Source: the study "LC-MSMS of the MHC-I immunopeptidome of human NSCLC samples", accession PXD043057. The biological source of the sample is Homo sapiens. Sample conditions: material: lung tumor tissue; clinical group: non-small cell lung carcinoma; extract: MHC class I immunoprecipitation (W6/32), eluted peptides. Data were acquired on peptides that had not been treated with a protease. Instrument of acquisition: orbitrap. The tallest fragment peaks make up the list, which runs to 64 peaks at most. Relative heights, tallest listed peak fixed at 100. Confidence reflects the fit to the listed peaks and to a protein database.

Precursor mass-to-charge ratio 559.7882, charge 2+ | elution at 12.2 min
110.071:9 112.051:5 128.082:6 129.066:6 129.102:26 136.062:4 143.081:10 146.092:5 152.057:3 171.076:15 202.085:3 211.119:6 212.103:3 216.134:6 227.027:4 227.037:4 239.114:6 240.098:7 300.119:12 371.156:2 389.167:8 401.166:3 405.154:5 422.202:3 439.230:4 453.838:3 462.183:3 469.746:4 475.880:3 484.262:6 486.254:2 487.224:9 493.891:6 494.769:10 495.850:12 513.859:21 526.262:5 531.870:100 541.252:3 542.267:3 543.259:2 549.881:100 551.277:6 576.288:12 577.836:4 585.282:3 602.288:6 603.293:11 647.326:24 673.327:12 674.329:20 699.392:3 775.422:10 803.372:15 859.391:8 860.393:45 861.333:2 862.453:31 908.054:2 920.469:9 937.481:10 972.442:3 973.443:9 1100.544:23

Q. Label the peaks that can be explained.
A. {"y3": 439.230, "y4": 576.288, "y5": 647.326, "y6": 775.422, "y7": 862.453, "y3-NH3": 422.202, "b2-H2O": 239.114, "b2-NH3": 240.098, "b5-NH3": 526.262, "b8-NH3": 920.469, "precursor-NH3++": 551.277, "imm H": 110.071}

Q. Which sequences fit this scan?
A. QQSKAHTRY (very high)